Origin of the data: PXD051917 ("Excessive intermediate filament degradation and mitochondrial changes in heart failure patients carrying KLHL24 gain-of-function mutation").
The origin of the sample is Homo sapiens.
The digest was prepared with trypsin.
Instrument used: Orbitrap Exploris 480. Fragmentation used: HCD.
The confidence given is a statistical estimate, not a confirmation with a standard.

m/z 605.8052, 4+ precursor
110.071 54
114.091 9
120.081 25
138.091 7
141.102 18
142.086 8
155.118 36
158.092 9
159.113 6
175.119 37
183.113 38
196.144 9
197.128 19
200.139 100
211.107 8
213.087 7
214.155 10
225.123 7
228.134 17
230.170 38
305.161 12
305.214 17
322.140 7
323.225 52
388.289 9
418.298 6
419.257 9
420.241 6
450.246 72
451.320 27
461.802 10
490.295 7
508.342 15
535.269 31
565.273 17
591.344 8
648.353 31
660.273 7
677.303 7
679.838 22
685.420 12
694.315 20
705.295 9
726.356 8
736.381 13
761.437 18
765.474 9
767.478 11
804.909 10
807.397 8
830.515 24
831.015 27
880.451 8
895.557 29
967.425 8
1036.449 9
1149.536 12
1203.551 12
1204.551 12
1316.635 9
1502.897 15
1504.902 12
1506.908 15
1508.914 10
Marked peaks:
175.119,y1
450.246,y4
565.273,y5
694.315,y6
807.397,y7
967.425,y8
419.257,b1
158.092,y1-NH3
305.161,y2-NH3
1036.449,y9-H2O
1149.536,y10-H2O
110.071,Imm-H
120.081,Imm-F
305.214,cleaved tag
Top candidate: (+304.21)-NLQLDNNHISC(+57.02)IEDGAFR - 0.90
Error: +1.7 ppm | Explained intensity: 27% | Bond coverage: 7 of 17